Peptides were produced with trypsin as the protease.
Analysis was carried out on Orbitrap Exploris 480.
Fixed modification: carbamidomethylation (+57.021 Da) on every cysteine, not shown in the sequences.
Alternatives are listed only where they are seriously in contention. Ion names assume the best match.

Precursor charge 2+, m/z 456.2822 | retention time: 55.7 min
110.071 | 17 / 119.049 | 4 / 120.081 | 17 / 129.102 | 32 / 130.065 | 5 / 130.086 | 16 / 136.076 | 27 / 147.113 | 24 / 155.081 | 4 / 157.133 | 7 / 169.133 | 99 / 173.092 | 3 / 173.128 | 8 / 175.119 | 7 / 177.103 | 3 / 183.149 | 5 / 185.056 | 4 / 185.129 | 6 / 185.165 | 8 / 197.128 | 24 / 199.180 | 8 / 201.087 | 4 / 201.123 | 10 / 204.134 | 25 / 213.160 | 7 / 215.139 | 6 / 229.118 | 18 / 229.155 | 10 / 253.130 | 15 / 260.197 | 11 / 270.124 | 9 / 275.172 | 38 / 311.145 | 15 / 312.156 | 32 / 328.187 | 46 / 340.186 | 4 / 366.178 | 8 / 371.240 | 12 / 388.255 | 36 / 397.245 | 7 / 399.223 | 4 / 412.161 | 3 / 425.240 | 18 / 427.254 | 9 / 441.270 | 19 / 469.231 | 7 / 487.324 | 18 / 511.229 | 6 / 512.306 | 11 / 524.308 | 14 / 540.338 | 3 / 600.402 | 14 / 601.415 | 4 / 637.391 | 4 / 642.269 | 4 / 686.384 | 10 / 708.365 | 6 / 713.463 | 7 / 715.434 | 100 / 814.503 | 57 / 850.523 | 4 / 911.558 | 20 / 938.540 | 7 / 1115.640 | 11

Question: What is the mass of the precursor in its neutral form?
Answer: First m/z − 1.00728, then × 2: 910.550 Da.

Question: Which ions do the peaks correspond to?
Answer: y1-H2O (129.102), y1-NH3 (130.086), y1 (147.113), internal LA-CO (157.133), a2 (169.133), internal LA (185.129), internal LV-CO (185.165), b2 (197.128), internal DL-CO (201.123), y2 (204.134), internal LV (213.160), internal DL (229.118), y3 (275.172), b3 (312.156), internal VDL (328.187), y4 (388.255), a4 (397.245), b4 (425.240), internal VDLV (427.254), internal DLVL (441.270), y5 (487.324), b5 (524.308), y6 (600.402), b6 (637.391), y7 (715.434), y8 (814.503), parent (911.558)

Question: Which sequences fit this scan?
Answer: PVDLVLAGK (99%)

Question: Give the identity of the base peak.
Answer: You are looking at y7 at m/z 715.434, which corresponds to the last 7 residues (DLVLAGK), charge 1+.